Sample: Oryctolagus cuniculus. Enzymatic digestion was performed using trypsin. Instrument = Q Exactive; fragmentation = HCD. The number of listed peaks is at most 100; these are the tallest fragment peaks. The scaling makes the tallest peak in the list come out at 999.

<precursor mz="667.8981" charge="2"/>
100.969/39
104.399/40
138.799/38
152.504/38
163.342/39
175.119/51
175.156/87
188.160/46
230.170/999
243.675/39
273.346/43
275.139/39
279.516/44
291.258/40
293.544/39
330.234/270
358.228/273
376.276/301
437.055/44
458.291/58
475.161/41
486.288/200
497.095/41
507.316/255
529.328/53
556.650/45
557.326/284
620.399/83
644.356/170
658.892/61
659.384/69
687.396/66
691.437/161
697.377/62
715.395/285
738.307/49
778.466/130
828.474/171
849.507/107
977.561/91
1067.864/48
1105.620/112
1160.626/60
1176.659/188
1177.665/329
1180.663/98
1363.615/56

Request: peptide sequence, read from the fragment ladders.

With a charge of 2+, the precursor at m/z 667.8981 amounts to 1333.782 Da as a neutral molecule.

y series read C-terminus first; origin at water plus a proton (19.018):
y1 376.276: +357.258 = K(+229.16)
y2 507.316: +131.040 = M
y3 620.399: +113.083 = L/I
y4 691.437: +71.038 = A
y5 778.466: +87.029 = S
y6 849.507: +71.041 = A
y7 977.561: +128.054 = Q
Gap from the last y ion to MH+: 357.23 = Q with the terminal +229.16

b series | from N-terminus | start H+ (1.007):
b1 358.228: +357.221 = Q with the terminal +229.16
b2 486.288: +128.060 = Q
b3 557.326: +71.038 = A
b4 644.356: +87.030 = S
b5 715.395: +71.039 = A
b6 828.474: +113.079 = L/I
Last b ion to MH+ minus water: 488.30 = perhaps K(+229.16) + M (order unknown)

The spectrum matches [TMT6plex]-QQASAIMK[TMT6plex], whose calculated mass is 1333.779 Da. Telling L from I takes more than these masses.

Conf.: 99%
Peak labels:
tag ion: 230.170
a1: 330.234
b1: 358.228
y1: 376.276
a2: 458.291
b2: 486.288
y2: 507.316
a3: 529.328
b3: 557.326
y3: 620.399
b4: 644.356
parent-H2O++: 658.892
parent-NH3++: 659.384
a5: 687.396
y4: 691.437
b5-H2O: 697.377
b5: 715.395
y5: 778.466
b6: 828.474
y6: 849.507
y7: 977.561